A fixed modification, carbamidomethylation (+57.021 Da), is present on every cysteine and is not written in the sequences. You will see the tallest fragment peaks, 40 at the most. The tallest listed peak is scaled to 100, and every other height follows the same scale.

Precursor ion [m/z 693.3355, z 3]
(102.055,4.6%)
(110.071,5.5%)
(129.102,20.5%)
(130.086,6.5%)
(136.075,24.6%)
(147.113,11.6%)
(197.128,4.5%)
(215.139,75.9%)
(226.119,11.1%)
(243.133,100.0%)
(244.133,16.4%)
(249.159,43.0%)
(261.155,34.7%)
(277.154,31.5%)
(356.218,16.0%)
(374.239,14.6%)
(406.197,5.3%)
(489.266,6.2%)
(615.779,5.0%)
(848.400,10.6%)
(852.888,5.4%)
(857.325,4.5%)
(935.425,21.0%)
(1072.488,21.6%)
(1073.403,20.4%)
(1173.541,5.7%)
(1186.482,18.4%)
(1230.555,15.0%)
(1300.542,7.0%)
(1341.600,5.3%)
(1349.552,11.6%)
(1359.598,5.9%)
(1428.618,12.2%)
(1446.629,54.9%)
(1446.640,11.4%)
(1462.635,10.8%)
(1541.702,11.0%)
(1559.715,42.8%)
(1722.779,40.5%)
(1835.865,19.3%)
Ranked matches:
- LEIYISEGTHSTEEDINK (confident, 99%)
PTMs: none
Intensity explained: 85%
Backbone bonds with an ion: 14 of 17
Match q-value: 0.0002
Order taken from the database: L1-E2, T12-E14
Annotation: 102.055 Imm-E, 110.071 Imm-H, 129.102 y1-H2O, 130.086 y1-NH3, 136.075 Imm-Y, 147.113 y1, 215.139 a2, 243.133 b2, 249.159 internal IY-CO, 261.155 y2, 277.154 internal IY, 356.218 b3, 374.239 y3, 406.197 internal EIY, 489.266 y4, 615.779 y11²⁺, 848.400 y7, 852.888 b15²⁺, 935.425 y8, 1072.488 y9, 1173.541 y10, 1230.555 y11, 1341.600 y12-H2O, 1359.598 y12, 1428.618 y13-H2O, 1446.629 y13, 1541.702 y14-H2O, 1559.715 y14, 1722.779 y15, 1835.865 y16

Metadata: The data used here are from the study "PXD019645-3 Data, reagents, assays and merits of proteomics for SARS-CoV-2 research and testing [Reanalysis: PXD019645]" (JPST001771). The sample: material: cells. Enzyme: trypsin. The mass spectrometer used for acquisition was Orbitrap Fusion Lumos.